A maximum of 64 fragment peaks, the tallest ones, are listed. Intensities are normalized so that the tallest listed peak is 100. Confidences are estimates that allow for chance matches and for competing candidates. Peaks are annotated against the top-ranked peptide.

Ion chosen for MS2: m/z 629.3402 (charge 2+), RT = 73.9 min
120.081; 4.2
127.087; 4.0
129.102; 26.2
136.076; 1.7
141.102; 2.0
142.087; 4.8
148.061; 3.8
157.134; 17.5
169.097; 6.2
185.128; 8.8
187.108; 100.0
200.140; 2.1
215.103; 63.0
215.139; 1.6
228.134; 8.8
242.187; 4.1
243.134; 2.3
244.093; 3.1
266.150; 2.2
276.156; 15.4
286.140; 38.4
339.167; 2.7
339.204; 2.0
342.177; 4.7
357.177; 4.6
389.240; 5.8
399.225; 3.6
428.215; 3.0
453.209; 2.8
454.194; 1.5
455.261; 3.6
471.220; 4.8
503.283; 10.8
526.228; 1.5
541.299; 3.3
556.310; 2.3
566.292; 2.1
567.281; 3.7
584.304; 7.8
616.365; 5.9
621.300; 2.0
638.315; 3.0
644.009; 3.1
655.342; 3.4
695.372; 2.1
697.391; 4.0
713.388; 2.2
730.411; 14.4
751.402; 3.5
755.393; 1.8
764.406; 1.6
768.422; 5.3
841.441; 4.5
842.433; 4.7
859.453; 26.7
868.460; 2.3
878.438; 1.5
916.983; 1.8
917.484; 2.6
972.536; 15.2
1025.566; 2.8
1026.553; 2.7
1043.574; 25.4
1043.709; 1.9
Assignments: 148.061 = y1; 276.156 = y2; 389.240 = y3; 503.283 = y4; 616.365 = y5; 730.411 = y6; 859.453 = y7; 972.536 = y8; 1043.574 = y9; 215.103 = b2; 286.140 = b3; 399.225 = b4; 755.393 = b7; 713.388 = y6-17; 841.441 = y7-18; 842.433 = y7-17; 1025.566 = y9-18; 1026.553 = y9-17; 187.108 = a2; 157.134 = internal AL-28; 185.128 = internal AL; 200.140 = internal NL-28; 215.139 = internal LE-28; 228.134 = internal NL; 242.187 = internal LK; 243.134 = internal LE; 244.093 = internal EN; 339.167 = internal LEN-18; 342.177 = internal NLN; 357.177 = internal LEN; 428.215 = internal ALEN; 455.261 = internal NLNL; 471.220 = internal ENLN
Matches: {"DVALENLNLKE": "99%"}
Modified residues: none
Elemental formula: C54H92N14O20
Calculated monoisotopic mass: 1256.6612 Da
Intensity explained: 78%
Bond coverage: 9 of 10
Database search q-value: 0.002
Neutral mass: 1256.666 Da
Specificity: one end was not made by the enzyme
Order not shown by the fragments: D1-V2

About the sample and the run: The protein sample was treated with Asp-N for digestion. Peptides were fragmented with HCD and the spectra were recorded on Orbitrap Exploris 480.